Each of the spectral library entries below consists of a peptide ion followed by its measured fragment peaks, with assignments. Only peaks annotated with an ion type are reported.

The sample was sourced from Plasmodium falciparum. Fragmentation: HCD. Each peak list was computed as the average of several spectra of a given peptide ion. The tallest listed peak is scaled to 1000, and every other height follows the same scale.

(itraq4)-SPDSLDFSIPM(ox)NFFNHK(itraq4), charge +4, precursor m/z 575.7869
110.0717: 219 "Imm-H"
145.1087: 260 "whole tag"
217.0988: 114 "int. PM(ox)-CO"
232.1415: 207 "b1"
235.1089: 208 "int. FS"
245.0966: 253 "int. PM(ox)"
291.2160: 1000 "y1"
295.1418: 104 "int. FF"
359.1403: 113 "int. PM(ox)N"
398.8684: 109 "y8+++"
428.2756: 333 "y2"
444.2234: 283 "b3"
513.2451: 208 "b4-H2O"
517.2733: 119 "y7-CH4SO++"
528.2307: 105 "int. PDSLD"
531.2556: 363 "b4"
542.3196: 185 "y3"
549.2734: 134 "y7++"
565.7997: 453 "y8-CH4SO++"
597.7993: 633 "y8++"
626.3298: 135 "b5-H2O"
644.3401: 137 "b5"
689.3878: 209 "y4"
759.3680: 614 "b6"
950.5012: 150 "y6"
975.4586: 243 "b8-H2O"
Conf.: 0.99

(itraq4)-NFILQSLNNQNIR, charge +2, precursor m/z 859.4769
145.1086: 292 "whole tag"
158.0926: 52 "y1-NH3"
175.1194: 317 "y1"
228.1351: 59 "int. LN"
231.1578: 78 "a1"
259.1530: 567 "b1"
288.2042: 77 "y2"
378.2268: 223 "a2"
402.2472: 105 "y3"
406.2219: 1000 "b2"
491.3114: 361 "a3"
519.3065: 912 "b3"
530.3067: 75 "y4"
604.3969: 53 "a4"
632.3911: 358 "b4"
644.3496: 105 "y5"
741.3656: 52 "y6-NH3"
758.3922: 200 "y6"
760.4500: 156 "b5"
850.9688: 153 "precursor-NH3++"
871.4796: 164 "y7"
958.5090: 503 "y8"
1068.5618: 56 "y9-H2O"
1069.5431: 120 "y9-NH3"
1086.5681: 464 "y9"
1182.6309: 66 "y10-NH3"
1199.6534: 561 "y10"
1312.7380: 183 "y11"
1459.8062: 135 "y12"
Conf.: 0.99

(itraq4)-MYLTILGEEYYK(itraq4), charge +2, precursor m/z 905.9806
136.0759: 362 "Imm-Y"
145.1084: 598 "whole tag"
187.0715: 74 "int. GE"
215.1393: 96 "int. LT"
248.1551: 198 "a1"
276.1504: 450 "b1"
291.2155: 963 "y1"
293.1133: 92 "int. EY"
316.1143: 87 "int. GEE"
411.2189: 82 "a2"
439.2143: 520 "b2"
454.2796: 695 "y2"
524.3040: 250 "a3"
552.2987: 545 "b3"
617.3433: 458 "y3"
635.3360: 1000 "b4-H2O"
653.3472: 324 "b4"
728.3747: 74 "y4-H2O"
746.3861: 237 "y4"
748.4213: 296 "b5-H2O"
766.4316: 152 "b5"
875.4278: 113 "y5"
879.5161: 82 "b6"
932.4510: 628 "y6"
1045.5352: 471 "y7"
1158.6204: 201 "y8"
1259.6685: 245 "y9"
1372.7518: 90 "y10"
Conf.: 0.99

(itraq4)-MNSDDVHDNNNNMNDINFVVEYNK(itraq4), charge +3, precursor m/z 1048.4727
110.0719: 491 "Imm-H"
136.0764: 194 "Imm-Y"
145.1085: 407 "whole tag"
201.1243: 74 "int. DI-CO"
228.1355: 92 "int. IN"
229.0941: 163 "int. NN"
229.1193: 76 "int. DI"
230.0782: 118 "int. DN"
234.1248: 83 "int. NF-CO"
248.1556: 81 "a1"
253.0943: 127 "int. HD"
262.1197: 110 "int. NF"
276.1508: 130 "b1"
291.2162: 747 "y1"
343.1627: 85 "int. NDI"
361.1889: 111 "int. NFV"
388.2334: 126 "y2-NH3"
405.2599: 506 "y2"
472.2101: 84 "b7++"
529.7229: 141 "b8++"
568.3244: 518 "y3"
586.7454: 79 "b9++"
592.2553: 291 "b4"
643.7676: 80 "b10++"
679.3573: 115 "y4-H2O"
697.3681: 354 "y4"
700.7893: 98 "b11++"
707.2830: 1000 "b5"
749.2983: 139 "b12-NH3++"
757.8096: 126 "b12++"
796.4375: 338 "y5"
806.3520: 378 "b6"
895.5068: 126 "y6"
929.3523: 113 "b15-NH3++"
943.4122: 93 "b7"
1058.4380: 81 "b8"
1156.6191: 80 "y8"
Conf.: 0.99